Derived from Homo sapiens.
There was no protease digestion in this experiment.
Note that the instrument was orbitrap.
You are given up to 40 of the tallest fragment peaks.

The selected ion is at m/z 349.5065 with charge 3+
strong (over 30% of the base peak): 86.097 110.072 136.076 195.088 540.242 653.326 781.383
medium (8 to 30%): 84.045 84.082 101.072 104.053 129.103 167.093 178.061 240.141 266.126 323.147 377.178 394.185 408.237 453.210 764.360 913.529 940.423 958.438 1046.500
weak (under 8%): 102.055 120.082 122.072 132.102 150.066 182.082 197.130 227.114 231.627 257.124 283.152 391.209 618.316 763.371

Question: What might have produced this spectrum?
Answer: AGHQISRDY (prob. 0.99)

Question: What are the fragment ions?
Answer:
84.05  immonium Q-NH3
86.10  immonium L/I
101.07  a2
110.07  immonium H
136.08  immonium Y
167.09  int GH-CO
182.08  y1
195.09  int GH
266.13  b3
323.15  int GHQ
394.19  b4
453.21  y3
540.24  y4
653.33  y5
763.37  y6-H2O
764.36  y6-NH3
781.38  y6
958.44  y8-NH3
1046.50  precursor

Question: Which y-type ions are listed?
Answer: y1, y3, y4, y5 and y6.